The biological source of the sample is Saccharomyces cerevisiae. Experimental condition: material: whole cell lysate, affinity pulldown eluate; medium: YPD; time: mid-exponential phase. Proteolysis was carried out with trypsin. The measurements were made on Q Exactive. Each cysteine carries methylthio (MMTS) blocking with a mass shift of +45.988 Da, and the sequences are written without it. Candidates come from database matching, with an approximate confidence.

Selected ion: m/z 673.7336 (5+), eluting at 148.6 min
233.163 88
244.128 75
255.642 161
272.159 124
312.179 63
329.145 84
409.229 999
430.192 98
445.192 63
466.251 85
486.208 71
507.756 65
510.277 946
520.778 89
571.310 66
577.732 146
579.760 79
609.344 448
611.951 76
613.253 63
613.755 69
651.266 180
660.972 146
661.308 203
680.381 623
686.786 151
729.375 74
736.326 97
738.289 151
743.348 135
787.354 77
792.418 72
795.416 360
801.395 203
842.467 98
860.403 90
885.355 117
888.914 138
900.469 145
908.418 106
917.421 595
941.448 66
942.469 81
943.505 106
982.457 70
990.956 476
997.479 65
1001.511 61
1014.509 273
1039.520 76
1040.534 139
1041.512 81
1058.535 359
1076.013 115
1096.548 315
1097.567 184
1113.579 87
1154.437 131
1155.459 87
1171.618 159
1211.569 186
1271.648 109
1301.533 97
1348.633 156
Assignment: NVDTIDKLDVTGLFGGSFHHDGPFDAVTPHR
Match confidence: very high
Modifications: none; Molecular formula: C150H222N42O47; Share of listed intensity explained: 68%; Bond coverage: 23 of 30; Taxon: Saccharomyces cerevisiae
Identified fragments: 409.229 -> y3+; 510.277 -> y4+; 680.381 -> y6+; 917.421 -> y17++; 990.956 -> y18++; 609.344 -> y5+; 795.416 -> y7+; 1096.548 -> y10+; 1014.509 -> b9+; 661.308 -> y18+++ M+1; 1211.569 -> y11+; 255.642 -> y4++; 1348.633 -> y12+; 660.972 -> y18+++; 888.914 -> y16++; 743.348 -> y13++; 272.159 -> internal TGL; 1076.013 -> y20++; 1271.648 -> b12+; 908.418 -> y17-H2O++; 430.192 -> b4+; 860.403 -> y15++; 1113.579 -> b10+; 329.145 -> b3+; 942.469 -> y8+; 1039.520 -> y9+; 611.951 -> y17+++; 244.128 -> internal DK; 941.448 -> y26+++; 507.756 -> b9++; 997.479 -> b9-NH3+; 312.179 -> y2+; 445.192 -> internal DTID